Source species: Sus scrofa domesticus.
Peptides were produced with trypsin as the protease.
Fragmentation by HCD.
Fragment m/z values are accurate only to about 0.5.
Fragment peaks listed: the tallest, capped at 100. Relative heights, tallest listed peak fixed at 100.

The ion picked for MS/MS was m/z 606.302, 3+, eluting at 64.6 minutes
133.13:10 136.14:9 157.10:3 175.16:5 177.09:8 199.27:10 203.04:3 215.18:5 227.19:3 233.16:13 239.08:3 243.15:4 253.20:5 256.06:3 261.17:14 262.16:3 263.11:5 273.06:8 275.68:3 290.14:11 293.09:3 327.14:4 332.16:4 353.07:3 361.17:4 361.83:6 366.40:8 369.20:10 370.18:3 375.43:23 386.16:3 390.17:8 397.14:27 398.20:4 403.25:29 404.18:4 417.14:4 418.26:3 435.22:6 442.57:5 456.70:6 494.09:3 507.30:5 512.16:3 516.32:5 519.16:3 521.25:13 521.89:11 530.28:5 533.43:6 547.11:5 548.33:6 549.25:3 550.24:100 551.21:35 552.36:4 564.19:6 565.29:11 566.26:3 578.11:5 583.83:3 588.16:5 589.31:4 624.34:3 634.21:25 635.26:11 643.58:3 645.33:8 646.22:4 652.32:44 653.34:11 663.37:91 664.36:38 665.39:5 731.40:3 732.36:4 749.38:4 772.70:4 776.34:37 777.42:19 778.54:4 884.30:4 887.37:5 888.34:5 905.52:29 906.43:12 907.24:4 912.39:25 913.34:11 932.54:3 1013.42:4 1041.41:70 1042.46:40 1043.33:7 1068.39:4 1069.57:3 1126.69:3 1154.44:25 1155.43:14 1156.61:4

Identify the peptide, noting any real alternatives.
DSGHPASPYEIIFLRD
Conf.: secure

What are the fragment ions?
136.14: imm Y
199.27: b4++
203.04: b2
273.06: y2-NH3
290.14: y2
366.40: b8-H2O++
369.20: a4
375.43: b8++
386.16: y3-NH3
397.14: b4
398.20: b4 isotope
403.25: y3
404.18: y3 isotope
456.70: b9++
494.09: b5
521.25: b10++
550.24: y4
551.21: y4 isotope
565.29: b6
566.26: b6 isotope
634.21: b7-H2O or b12++
645.33: y5-H2O
646.22: y5-H2O isotope
652.32: b7
653.34: b7 isotope
663.37: y5
664.36: y5 isotope
749.38: b8
776.34: y6
777.42: y6 isotope
905.52: y7
906.43: y7 isotope
912.39: b9
913.34: b9 isotope
1041.41: b10
1042.46: b10 isotope
1154.44: b11
1155.43: b11 isotope

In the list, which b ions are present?
b2, b4, b5, b6, b7, b8, b9, b10 and b11.

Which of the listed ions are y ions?
y2, y3, y4, y5, y6 and y7.